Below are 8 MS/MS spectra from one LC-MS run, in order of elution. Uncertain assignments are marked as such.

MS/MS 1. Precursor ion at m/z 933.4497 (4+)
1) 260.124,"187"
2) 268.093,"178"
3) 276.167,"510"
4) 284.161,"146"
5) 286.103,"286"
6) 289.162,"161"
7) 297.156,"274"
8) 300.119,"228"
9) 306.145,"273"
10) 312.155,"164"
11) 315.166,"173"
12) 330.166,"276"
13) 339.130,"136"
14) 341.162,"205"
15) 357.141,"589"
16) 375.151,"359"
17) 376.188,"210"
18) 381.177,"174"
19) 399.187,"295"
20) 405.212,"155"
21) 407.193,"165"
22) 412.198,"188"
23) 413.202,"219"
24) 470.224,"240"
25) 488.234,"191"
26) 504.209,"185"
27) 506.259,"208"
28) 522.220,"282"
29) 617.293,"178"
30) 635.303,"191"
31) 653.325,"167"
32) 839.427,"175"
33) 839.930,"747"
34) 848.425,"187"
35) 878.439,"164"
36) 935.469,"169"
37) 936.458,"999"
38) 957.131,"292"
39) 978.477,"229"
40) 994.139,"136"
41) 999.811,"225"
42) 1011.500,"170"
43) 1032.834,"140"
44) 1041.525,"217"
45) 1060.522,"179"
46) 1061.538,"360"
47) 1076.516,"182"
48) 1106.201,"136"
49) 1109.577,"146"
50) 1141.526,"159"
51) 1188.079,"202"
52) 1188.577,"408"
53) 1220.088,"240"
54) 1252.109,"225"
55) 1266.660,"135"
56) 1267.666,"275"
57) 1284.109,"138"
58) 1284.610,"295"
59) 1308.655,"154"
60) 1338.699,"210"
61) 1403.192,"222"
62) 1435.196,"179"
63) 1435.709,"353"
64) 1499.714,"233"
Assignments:
276.167	y2+
405.212	y3+
506.259	y4+
653.325	y5+
936.458	y7+
1220.088	y20++
1284.109	y21++
999.811	y25+++
1032.834	y26+++
330.166	b3+
488.234	b5+
635.303	b6+
1188.079	y20-CH4SO++
1252.109	y21-CH4SO++
312.155	b3-H2O+
399.187	b4-H2O+
470.224	b5-H2O+
617.293	b6-H2O+
260.124	internal-TSA
306.145	internal-SAF
375.151	internal-DTSA
376.188	internal-FVE
407.193	internal-TSAF
1188.577	y20-CH4SO++ 13C
1284.610	y21++ 13C
Plausible peptides: {"IDTSAFVESTLQSAYIK(cam)GTDKM(ox)FGMPWFTETR": "10%", "IDTSAFVESTLQSAYIKGTDK(cam)MFGM(ox)PWFTETR": "10%", "IDTSAFVESTLQSAYIK(cam)GTDKMFGM(ox)PWFTETR": "10%"}

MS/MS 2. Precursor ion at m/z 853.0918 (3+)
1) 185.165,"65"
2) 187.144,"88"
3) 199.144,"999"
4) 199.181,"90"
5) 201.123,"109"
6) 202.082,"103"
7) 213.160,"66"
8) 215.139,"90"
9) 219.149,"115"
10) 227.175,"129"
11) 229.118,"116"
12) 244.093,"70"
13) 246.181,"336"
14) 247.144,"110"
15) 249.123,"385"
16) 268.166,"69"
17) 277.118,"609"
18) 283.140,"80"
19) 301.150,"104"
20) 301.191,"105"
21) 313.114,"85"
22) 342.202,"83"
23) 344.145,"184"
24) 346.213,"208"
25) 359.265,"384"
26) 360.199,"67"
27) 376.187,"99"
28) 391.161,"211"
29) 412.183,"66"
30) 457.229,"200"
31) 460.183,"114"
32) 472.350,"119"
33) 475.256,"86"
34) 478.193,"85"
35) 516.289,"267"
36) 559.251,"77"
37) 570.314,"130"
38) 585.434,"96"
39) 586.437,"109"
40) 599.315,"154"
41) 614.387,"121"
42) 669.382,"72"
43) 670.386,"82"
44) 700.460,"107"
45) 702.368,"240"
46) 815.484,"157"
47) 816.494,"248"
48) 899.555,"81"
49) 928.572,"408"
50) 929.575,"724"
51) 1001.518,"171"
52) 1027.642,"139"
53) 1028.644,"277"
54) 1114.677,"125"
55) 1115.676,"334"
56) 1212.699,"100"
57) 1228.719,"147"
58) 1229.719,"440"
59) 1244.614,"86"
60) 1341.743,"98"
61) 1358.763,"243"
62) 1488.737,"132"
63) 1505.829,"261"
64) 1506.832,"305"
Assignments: -
Plausible peptides: no peptide assigned

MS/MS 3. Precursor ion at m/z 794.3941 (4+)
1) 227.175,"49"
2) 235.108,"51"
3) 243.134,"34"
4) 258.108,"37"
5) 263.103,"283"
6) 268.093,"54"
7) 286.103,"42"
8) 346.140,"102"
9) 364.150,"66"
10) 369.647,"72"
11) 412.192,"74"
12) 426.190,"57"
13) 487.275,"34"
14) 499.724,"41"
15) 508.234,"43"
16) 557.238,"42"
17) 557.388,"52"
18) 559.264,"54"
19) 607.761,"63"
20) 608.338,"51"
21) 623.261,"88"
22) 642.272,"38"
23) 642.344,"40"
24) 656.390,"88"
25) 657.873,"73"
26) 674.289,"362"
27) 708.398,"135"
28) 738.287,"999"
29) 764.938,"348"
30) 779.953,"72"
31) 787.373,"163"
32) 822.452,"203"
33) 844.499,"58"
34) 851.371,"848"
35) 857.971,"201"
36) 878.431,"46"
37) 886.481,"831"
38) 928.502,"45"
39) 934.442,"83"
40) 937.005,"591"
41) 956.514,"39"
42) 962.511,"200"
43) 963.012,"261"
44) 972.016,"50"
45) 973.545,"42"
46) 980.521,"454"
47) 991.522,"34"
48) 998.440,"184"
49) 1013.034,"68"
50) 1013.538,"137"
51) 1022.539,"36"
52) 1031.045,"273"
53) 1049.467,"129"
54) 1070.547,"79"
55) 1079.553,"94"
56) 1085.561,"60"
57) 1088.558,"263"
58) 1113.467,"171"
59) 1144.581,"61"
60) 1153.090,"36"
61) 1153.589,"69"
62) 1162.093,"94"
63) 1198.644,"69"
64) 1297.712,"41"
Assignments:
557.388	y4+
844.499	y7+
973.545	y8+
487.275	y8++
608.338	y10++
657.873	y11++
708.398	y12++
764.938	y13++
822.452	y14++
857.971	y15++
886.481	y16++
937.005	y17++
980.521	y18++
1031.045	y19++
1088.558	y20++
1162.093	y21++
508.234	b4+
623.261	b5+
738.287	b6+
369.647	b6++
851.371	b7+
426.190	b7++
998.440	b8+
499.724	b8++
1113.467	b9+
557.238	b9++
607.761	b10++
956.514	y8-NH3+
1085.561	y9-NH3+
1198.644	y10-NH3+
1297.712	y11-NH3+
972.016	y18-NH3++
1022.539	y19-NH3++
1079.553	y20-H2O++
1153.090	y21-H2O++
1153.589	y21-NH3++
559.264	b5-CH4SO+
674.289	b6-CH4SO+
787.373	b7-CH4SO+
934.442	b8-CH4SO+
1049.467	b9-CH4SO+
642.272	b11-H2O++
227.175	internal-LL
235.108	internal-FD-CO
243.134	internal-LE
263.103	internal-FD
346.140	internal-FDT-H2O
364.150	internal-FDT
Plausible peptides: {"RM(ox)GFDDIFDTSTGADLTVLEESAELLRR picked at isotope +1": "99%"}
PTMs: oxidation on M2
Theoretical neutral mass: 3172.5347 Da
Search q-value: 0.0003
From protein: Hydrogenase, Fe-only (Cthe_0430, A3DCI9)
Location: 260-287
Species: Acetivibrio thermocellus

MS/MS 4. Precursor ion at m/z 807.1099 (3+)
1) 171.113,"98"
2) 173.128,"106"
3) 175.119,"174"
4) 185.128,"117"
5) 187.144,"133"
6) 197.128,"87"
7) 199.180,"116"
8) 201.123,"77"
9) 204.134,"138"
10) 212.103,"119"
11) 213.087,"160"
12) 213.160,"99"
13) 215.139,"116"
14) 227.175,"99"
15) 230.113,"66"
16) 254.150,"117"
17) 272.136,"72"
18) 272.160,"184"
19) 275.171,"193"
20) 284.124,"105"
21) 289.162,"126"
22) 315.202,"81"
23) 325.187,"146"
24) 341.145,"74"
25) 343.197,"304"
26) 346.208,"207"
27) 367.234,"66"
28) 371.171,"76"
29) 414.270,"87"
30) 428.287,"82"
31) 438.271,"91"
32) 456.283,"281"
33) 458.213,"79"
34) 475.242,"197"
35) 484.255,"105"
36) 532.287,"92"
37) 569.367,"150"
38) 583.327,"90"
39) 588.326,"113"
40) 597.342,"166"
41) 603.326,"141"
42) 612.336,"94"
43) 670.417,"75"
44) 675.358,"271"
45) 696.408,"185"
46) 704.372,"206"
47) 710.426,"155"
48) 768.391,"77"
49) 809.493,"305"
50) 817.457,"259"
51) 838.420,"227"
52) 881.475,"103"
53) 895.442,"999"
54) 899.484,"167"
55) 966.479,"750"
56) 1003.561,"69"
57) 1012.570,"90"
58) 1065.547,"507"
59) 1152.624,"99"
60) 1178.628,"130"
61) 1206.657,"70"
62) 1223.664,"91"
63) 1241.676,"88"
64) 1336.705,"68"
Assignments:
175.119	y1+
289.162	y2+
475.242	y3+
588.326	y4+
675.358	y5+
838.420	y6+
895.442	y7+
966.479	y8+
1065.547	y9+
1178.628	y10+
1336.705	y12+
704.372	y13++
185.128	b2+
272.160	b3+
343.197	b4+
456.283	b5+
569.367	b6+
670.417	b7+
899.484	b10+
1012.570	b11+
1241.676	b14+
272.136	y2-NH3+
458.213	y3-NH3+
254.150	b3-H2O+
325.187	b4-H2O+
438.271	b5-H2O+
881.475	b10-H2O+
1152.624	b13-H2O+
1223.664	b14-H2O+
315.202	a4+
428.287	a5+
171.113	internal-GI
173.128	internal-SL-CO
187.144	internal-LT-CO
197.128	internal-LT-H2O
199.180	internal-IL-CO
201.123	internal-SL
212.103	internal-ASA-H2O
213.160	internal-IV
215.139	internal-LT
227.175	internal-IL
230.113	internal-ASA
Plausible peptides: {"IASAILTGN(deam)GIASAIVAGYSLWNR": "95%"}
PTMs: deamidation on N9
Theoretical neutral mass: 2418.2907 Da
Error: +7.1 ppm
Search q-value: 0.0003
From protein: YD repeat-containing protein (Cthe_1373, A3DF76)
Location: 103-126
Species: Acetivibrio thermocellus

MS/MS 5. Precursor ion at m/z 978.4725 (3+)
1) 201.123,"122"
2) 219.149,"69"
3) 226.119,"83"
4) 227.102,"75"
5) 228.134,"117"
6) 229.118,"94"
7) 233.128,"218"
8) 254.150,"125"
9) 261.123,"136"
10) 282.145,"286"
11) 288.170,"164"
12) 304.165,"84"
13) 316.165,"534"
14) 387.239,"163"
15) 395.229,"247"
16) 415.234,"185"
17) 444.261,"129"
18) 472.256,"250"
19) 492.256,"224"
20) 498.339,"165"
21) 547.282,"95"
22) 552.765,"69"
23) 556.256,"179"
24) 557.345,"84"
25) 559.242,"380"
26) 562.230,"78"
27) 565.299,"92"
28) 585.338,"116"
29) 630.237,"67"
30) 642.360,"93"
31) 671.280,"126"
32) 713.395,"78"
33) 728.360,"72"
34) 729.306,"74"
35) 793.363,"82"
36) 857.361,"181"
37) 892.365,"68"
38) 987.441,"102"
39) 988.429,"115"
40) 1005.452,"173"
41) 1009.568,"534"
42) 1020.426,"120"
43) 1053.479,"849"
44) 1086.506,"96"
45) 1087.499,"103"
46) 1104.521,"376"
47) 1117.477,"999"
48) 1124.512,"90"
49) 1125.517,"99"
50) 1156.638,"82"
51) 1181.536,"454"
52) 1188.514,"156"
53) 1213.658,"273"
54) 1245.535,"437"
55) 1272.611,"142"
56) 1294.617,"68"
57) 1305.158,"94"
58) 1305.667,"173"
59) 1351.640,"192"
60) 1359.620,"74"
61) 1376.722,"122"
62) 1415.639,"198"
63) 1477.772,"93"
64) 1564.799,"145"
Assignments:
556.256	y4+
671.280	y5+
857.361	y6+
1020.426	y7+
1117.477	y8+
559.242	y8++
1188.514	y9+
1245.535	y10+
1415.639	y12+
229.118	b2+
630.237	b6+
729.306	b7+
892.365	b8+
1005.452	b9+
1104.521	b10+
1272.611	b12+
492.256	y4-CH4SO+
793.363	y6-CH4SO+
1053.479	y8-CH4SO+
1124.512	y9-CH4SO+
1181.536	y10-CH4SO+
1294.617	y11-CH4SO+
1351.640	y12-CH4SO+
987.441	b9-H2O+
988.429	b9-NH3+
1086.506	b10-H2O+
1087.499	b10-NH3+
201.123	a2+
226.119	internal-GAP
228.134	internal-GLG
304.165	internal-FVG
316.165	internal-PAF
415.234	internal-VPAF
472.256	internal-PAFVG
562.230	internal-PYWD
585.338	internal-PAFVGL
1125.517	y9-CH4SO+ 13C
Plausible peptides: {"VEDNN(deam)GVYLVPAFVGLGAPYWDM(ox)YAR": "80%", "VEDN(deam)NGVYLVPAFVGLGAPYWDM(ox)YAR": "15%"}
From protein: Glycerol kinase (glpK, F4LVR2)
Location: 334-359
Species: Tepidanaerobacter acetatoxydans

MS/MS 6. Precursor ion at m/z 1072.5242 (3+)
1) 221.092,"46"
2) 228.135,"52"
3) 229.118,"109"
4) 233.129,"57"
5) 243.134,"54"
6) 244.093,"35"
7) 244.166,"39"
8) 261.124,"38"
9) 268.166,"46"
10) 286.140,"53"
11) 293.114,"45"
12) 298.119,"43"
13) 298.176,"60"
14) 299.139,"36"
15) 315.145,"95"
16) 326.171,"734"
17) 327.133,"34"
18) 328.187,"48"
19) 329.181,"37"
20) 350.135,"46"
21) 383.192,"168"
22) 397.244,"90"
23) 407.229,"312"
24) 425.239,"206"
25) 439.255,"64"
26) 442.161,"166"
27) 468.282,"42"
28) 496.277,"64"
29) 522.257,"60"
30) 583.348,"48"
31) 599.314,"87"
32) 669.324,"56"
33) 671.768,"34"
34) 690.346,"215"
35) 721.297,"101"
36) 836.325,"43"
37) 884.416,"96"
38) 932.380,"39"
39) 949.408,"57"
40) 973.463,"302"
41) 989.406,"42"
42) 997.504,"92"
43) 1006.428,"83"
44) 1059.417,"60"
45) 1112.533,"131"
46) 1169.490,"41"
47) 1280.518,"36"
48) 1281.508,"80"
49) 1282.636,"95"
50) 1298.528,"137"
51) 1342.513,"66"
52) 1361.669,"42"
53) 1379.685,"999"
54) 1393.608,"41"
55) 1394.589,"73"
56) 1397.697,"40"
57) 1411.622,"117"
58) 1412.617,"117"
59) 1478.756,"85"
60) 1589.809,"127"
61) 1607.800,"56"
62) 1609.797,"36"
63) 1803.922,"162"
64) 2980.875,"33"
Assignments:
407.229	y3+
522.257	y4+
669.324	y5+
884.416	y7+
997.504	y8+
1112.533	y9+
1282.636	y11+
1379.685	y12+
690.346	y12++
1478.756	y13+
1607.800	y14+
1803.922	y16+
315.145	b2+
721.297	b5+
836.325	b6+
949.408	b7+
1006.428	b8+
1169.490	b9+
1298.528	b10+
1411.622	b11+
1361.669	y12-H2O+
298.119	b2-NH3+
932.380	b7-NH3+
989.406	b8-NH3+
1280.518	b10-H2O+
1281.508	b10-NH3+
1393.608	b11-H2O+
1394.589	b11-NH3+
221.092	internal-GY
229.118	internal-DL
233.129	internal-PY-CO
243.134	internal-EI
244.093	internal-NE
261.124	internal-PY
268.166	internal-PGL
286.140	internal-DLG
293.114	internal-YE
326.171	internal-PVE
328.187	internal-VEV
329.181	internal-LSQ
350.135	internal-GYE
383.192	internal-EVPG
425.239	internal-PVEV
439.255	internal-EIPV
496.277	internal-PGLDL
1412.617	b11+ 13C
Plausible peptides: {"WQYNEDLGYEIPVEVPGLDLSQFDPYK picked at isotope +1": "99%"}
PTMs: none
Theoretical neutral mass: 3213.5183 Da
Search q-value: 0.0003
From protein: Phosphoenolpyruvate carboxykinase (pckA, B5Y7A2)
Location: 428-454
Species: Coprothermobacter proteolyticus

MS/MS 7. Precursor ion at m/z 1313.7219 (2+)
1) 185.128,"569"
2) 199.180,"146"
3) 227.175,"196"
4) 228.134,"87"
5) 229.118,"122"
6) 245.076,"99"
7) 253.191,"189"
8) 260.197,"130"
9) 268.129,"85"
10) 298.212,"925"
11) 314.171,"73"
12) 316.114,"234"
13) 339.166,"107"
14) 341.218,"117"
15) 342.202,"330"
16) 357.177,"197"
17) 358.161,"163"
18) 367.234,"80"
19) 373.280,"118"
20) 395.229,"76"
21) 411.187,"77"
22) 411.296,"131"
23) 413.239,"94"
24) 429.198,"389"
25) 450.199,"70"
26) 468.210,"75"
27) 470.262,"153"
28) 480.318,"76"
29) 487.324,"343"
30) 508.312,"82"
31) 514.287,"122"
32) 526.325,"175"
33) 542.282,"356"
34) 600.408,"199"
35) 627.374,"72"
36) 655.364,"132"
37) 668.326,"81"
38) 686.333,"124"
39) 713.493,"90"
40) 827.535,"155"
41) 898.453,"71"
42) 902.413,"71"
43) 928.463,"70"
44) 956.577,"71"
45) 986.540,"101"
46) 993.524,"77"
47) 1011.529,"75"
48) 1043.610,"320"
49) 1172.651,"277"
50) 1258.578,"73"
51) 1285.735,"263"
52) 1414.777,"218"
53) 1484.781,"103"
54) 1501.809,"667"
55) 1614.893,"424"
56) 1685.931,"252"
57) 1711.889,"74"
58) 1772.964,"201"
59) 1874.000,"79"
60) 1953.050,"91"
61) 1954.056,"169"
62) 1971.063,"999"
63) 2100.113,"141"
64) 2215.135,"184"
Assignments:
260.197	y2+
373.280	y3+
487.324	y4+
600.408	y5+
713.493	y6+
827.535	y7+
956.577	y8+
1043.610	y9+
1172.651	y10+
1285.735	y11+
1414.777	y12+
1501.809	y13+
1614.893	y14+
1685.931	y15+
1772.964	y16+
1874.000	y17+
1971.063	y18+
2100.113	y19+
2215.135	y20+
185.128	b2+
298.212	b3+
411.296	b4+
526.325	b5+
655.364	b6+
1011.529	b10+
1484.781	y13-NH3+
1953.050	y18-H2O+
508.312	b5-H2O+
993.524	b10-H2O+
627.374	a6+
199.180	internal-LI-CO
227.175	internal-LI
228.134	internal-NL
229.118	internal-LD
245.076	internal-DE
339.166	internal-ENL-H2O
341.218	internal-NLL
342.202	internal-ILD
357.177	internal-ENL
358.161	internal-LDE
470.262	internal-ENLL
1954.056	y18-H2O+ 13C
Plausible peptides: {"ALILDEPTSALSELESENLLNLLK picked at isotope +1": "99%"}
PTMs: none
Theoretical neutral mass: 2624.4160 Da
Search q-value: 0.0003
From protein: ABC-type sugar (Aldose) transport system, ATPase component (mglA, B5Y8T1)
Location: 165-188
Species: Coprothermobacter proteolyticus

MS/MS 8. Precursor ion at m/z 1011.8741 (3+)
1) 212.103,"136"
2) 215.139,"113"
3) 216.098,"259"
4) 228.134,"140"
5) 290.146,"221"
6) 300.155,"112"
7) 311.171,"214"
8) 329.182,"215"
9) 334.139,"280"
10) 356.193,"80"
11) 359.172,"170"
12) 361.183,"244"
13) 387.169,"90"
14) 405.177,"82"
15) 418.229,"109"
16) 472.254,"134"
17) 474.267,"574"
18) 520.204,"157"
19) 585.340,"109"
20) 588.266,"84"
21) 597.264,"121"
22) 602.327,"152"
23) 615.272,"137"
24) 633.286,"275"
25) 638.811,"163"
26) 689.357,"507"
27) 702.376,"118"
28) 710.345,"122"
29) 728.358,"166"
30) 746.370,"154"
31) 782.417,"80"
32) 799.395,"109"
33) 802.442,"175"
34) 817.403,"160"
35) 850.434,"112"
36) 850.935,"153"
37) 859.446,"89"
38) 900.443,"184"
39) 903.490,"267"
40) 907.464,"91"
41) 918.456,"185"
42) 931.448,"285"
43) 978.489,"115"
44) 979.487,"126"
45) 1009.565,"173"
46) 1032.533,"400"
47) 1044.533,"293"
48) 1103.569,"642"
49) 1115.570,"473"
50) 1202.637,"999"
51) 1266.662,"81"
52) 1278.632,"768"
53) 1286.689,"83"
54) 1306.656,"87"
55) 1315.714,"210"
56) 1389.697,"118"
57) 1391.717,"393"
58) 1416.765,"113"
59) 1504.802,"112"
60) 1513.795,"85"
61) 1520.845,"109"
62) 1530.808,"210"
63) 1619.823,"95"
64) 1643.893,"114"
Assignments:
290.146	y2+
361.183	y3+
474.267	y4+
602.327	y5+
689.357	y6+
802.442	y7+
903.490	y8+
1032.533	y9+
1103.569	y10+
1202.637	y11+
1315.714	y12+
1416.765	y13+
1530.808	y14+
1643.893	y15+
633.286	b7+
746.370	b8+
817.403	b9+
918.456	b10+
1389.697	b14+
1513.795	y14-NH3+
615.272	b7-H2O+
728.358	b8-H2O+
799.395	b9-H2O+
900.443	b10-H2O+
212.103	internal-PN
215.139	internal-TI
216.098	internal-SQ
228.134	internal-IN
300.155	internal-VAE
311.171	internal-QSI-H2O
329.182	internal-QSI
359.172	internal-PNF
472.254	internal-PNFI
585.340	internal-PNFII
Plausible peptides: {"SVGSSQSIATPNFIINTIVAETLSQIADR picked at isotope +1": "99%"}
PTMs: none
Theoretical neutral mass: 3031.5826 Da
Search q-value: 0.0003
From protein: Glutamine synthetase type III-like protein (Cthe_1539, A3DFN7)
Location: 455-483
Species: Acetivibrio thermocellus

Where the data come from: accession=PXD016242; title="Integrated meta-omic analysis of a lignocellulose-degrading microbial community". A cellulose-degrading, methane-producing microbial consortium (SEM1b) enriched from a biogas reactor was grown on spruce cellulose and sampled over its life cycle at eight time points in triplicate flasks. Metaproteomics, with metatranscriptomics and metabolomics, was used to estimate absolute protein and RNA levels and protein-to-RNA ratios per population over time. Conditions of this sample: organism: SEM1b microbial consortium (Ruminiclostridium thermocellum, Coprothermobacter proteolyticus, Methanothermobacter thermautotrophicus and others); material: cells from culture; medium: spruce cellulose medium; time: 23 h. Digestion protease: trypsin. MS2 spectra: HCD, acquired on Q Exactive.